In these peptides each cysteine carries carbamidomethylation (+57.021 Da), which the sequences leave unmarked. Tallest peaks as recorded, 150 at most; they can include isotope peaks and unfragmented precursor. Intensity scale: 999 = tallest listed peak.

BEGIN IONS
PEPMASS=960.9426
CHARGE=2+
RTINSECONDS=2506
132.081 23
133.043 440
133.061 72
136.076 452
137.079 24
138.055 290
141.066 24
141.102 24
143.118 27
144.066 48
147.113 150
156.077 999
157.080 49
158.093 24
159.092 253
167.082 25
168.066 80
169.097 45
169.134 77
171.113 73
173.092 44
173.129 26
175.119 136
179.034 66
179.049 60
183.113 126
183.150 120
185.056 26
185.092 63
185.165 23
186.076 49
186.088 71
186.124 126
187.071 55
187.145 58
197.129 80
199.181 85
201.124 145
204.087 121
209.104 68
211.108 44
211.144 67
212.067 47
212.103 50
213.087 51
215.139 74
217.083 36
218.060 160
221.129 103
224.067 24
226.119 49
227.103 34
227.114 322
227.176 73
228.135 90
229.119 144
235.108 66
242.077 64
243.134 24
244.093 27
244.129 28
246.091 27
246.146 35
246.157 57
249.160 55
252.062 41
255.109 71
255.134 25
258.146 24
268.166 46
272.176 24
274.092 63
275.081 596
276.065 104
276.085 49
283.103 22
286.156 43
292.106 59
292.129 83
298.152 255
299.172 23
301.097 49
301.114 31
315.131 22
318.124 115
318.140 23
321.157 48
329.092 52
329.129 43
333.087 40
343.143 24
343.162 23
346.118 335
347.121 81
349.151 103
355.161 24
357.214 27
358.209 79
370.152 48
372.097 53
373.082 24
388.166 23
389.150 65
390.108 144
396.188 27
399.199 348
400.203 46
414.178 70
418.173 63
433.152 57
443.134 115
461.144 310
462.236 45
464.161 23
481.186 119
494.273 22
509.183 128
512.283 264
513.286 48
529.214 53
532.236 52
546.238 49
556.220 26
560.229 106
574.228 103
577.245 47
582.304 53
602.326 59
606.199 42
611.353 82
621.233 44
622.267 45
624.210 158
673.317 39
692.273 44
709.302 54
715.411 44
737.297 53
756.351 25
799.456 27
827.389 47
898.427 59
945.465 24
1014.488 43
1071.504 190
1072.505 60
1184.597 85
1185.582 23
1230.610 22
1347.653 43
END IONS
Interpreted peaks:
- 156.08: y1
- 227.11: y2
- 298.15: y3
- 399.20: y4
- 512.28: y5
- 611.35: y6
- 1014.49: y9
- 1071.50: y10
- 1184.60: y11
- 1347.65: y12
- 229.12: b2
- 389.15: b3
- 574.23: b6
- 737.30: b7
- 209.10: y2-H2O
- 494.27: y5-H2O
- 211.11: b2-H2O
- 556.22: b6-H2O
- 201.12: a2
- 546.24: a6
- 709.30: a7
- 186.09: internal GGA
- 226.12: internal TAA-H2O
- 228.14: internal IGG
- 244.13: internal TAA
- 275.08: internal CGG
- 292.13: internal GAY
- 333.09: internal DCG
- 346.12: internal CGGA
- 349.15: internal GGAY
- 357.21: internal LTAA
- 388.17: internal IGGC
- 390.11: internal DCGG
- 133.04: immonium C(cam)
- 136.08: immonium Y
- 159.09: immonium W
- 137.08: immonium Y isotope
- 157.08: y1 isotope
- 276.09: internal CGG isotope
- 347.12: internal CGGA isotope
- 400.20: y4 isotope
- 513.29: y5 isotope
- 1072.51: y10 isotope
Best hit: IDCGGAYIGGCWVLTAAH
Est. probability: 0.99
Mods: only the fixed ones
Calculated monoisotopic mass: 1919.8658 Da
Error: +2.5 ppm
Bonds covered: 12 of 17
Termini: one end was not made by the enzyme

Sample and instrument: Conditions of this sample: organism: Vibrio anguillarum. Proteolysis was carried out with trypsin. Recorded with HCD fragmentation (instrument: Q Exactive).